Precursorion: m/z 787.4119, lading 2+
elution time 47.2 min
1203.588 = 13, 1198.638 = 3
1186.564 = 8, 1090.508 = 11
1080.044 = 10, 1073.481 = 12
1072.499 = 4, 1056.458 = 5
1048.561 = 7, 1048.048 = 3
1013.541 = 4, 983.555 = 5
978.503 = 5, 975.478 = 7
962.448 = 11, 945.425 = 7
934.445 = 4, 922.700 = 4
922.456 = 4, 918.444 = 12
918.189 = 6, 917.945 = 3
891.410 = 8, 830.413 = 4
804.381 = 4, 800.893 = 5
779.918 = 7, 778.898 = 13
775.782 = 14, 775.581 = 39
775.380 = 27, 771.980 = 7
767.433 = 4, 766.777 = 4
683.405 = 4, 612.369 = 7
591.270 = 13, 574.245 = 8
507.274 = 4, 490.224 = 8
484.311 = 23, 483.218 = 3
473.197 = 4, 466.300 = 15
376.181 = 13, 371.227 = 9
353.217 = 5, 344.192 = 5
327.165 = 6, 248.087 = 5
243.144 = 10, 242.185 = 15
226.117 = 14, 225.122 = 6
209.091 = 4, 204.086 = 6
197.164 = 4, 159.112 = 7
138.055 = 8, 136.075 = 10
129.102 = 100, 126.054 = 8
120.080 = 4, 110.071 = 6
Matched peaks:
248.087,y(2) +ND
376.181,y(3) +K
490.224,y(4) +N
591.270,y(5) +T
804.381,y(7) +NV
891.410,y(8) +S
962.448,y(9) +A
1090.508,y(10) +Q
1203.588,y(11) +L
371.227,b(3) +(ac)-SLK
484.311,b(4) +L
612.369,b(5) +Q
683.405,b(6) +A
983.555,b(9) +SNV
1198.638,b(11) +TN
473.197,y(4)-NH3
574.245,y(5)-NH3
945.425,y(9)-NH3
1072.499,y(10)-H2O
1073.481,y(10)-NH3
1186.564,y(11)-NH3
225.122,b(2)-H2O
353.217,b(3)-H2O
466.300,b(4)-H2O
778.898,precursor-NH3^2
344.192,TNK internal
Peptide: (ac)-SLKLQASNVTNKND
Estimated probability: 99%
Other candidates: nothing close
PTMs: acetylation on the N-terminus
Formula: C65H112N20O25
Calculated mass: 1572.8107 Da
Matched intensity: 36%
Backbone bonds with an ion: 9 of 13
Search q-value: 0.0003
Protein: RNA-binding protein Raly (RALY, Q9UKM9)
Organism: Homo sapiens
Precursor neutral mass: 1572.809 Da

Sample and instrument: Taxon: Homo sapiens. HLA ligandomics of clear cell renal cell carcinoma tumors, paired non-tumor kidney tissue and benign tissues was used to find tumor-exclusive HLA-presented peptides. These were intersected with ccRCC-enriched pathway genes from transcriptomics to propose immunotherapy targets. Recorded for this sample: material: tumor tissue; clinical group: clear cell renal cell carcinoma; extract: HLA class II peptides (Tü39 and L243 immunoprecipitation). Take into account that no protease digestion was applied to these peptides. Acquisition: HCD on LTQ Orbitrap.